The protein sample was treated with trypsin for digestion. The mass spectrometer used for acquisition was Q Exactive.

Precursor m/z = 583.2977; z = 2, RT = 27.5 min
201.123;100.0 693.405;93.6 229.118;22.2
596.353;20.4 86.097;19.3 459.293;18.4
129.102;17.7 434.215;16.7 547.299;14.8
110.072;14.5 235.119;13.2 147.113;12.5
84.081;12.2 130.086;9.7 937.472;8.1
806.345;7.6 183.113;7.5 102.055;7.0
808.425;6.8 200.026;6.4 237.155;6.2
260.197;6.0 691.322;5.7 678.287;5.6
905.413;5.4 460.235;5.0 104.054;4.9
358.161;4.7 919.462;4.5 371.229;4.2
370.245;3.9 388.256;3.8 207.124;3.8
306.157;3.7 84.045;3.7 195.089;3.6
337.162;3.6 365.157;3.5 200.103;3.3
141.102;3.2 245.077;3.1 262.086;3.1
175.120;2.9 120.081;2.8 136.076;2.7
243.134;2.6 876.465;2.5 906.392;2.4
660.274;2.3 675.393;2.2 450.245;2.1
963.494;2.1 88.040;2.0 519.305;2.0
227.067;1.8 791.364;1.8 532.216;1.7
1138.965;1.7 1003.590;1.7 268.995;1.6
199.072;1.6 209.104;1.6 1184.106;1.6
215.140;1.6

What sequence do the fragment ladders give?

For the precursor at m/z 583.2977 in charge state 2+, the neutral mass is 1164.581 Da.

Series: y; read from: C-terminus; start: water plus a proton (19.018):
y1 147.113: +128.095 = K
y2 260.197: +113.084 = L/I
y3 388.256: +128.059 = Q
y4 459.293: +71.037 = A
y5 596.353: +137.060 = H
y6 693.405: +97.052 = P
y7 808.425: +115.020 = D
y8 937.472: +129.047 = E
Step from the last y ion to MH+: 228.12 = a gap that fits D + L/I, or E + V (order open)

b ladder (N-terminus first), start = proton (1.007):
b2 229.118: +228.111 = a gap that fits D + L/I, or E + V, or M + P (order open)
b3 358.161: +129.043 = E
b ion 906.392: +548.231 = a stretch of undetermined residues
Taking water and the last b ion from MH+ leaves 241.19 = a gap that fits K + L/I (order open)

Sequence with mass gaps: [228.111 Da]EDPHAQLK. Read L as L or I.

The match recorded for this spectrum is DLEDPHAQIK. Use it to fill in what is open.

228.111: DL, 228.111 by calculation
Total: 1164.578 Da calculated, 1164.581 Da from the precursor.

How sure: very high, 99%
Peaks accounted for: 84.05 -> imm. E-18 | 84.08 -> imm. K-17 | 86.10 -> imm. L/I | 88.04 -> a1 | 102.06 -> imm. E | 110.07 -> imm. H | 129.10 -> y1-18 | 130.09 -> y1-17 | 147.11 -> y1 | 200.10 -> internal-AQ | 201.12 -> a2 | 207.12 -> internal-PH-28 | 209.10 -> internal-HA | 215.14 -> internal-LE-28 | 227.07 -> internal-ED-18 | 229.12 -> b2 | 235.12 -> internal-PH | 243.13 -> internal-LE | 245.08 -> internal-ED | 260.20 -> y2 | 306.16 -> internal-PHA | 337.16 -> internal-HAQ | 358.16 -> b3 | 370.25 -> y3-18 | 371.23 -> y3-17 | 388.26 -> y3 | 434.22 -> internal-PHAQ | 450.25 -> internal-HAQI | 459.29 -> y4 | 460.24 -> y8-18^2+ | 547.30 -> internal-PHAQI | 596.35 -> y5 | 693.41 -> y6 | 808.43 -> y7 | 906.39 -> b8 | 919.46 -> y8-18 | 937.47 -> y8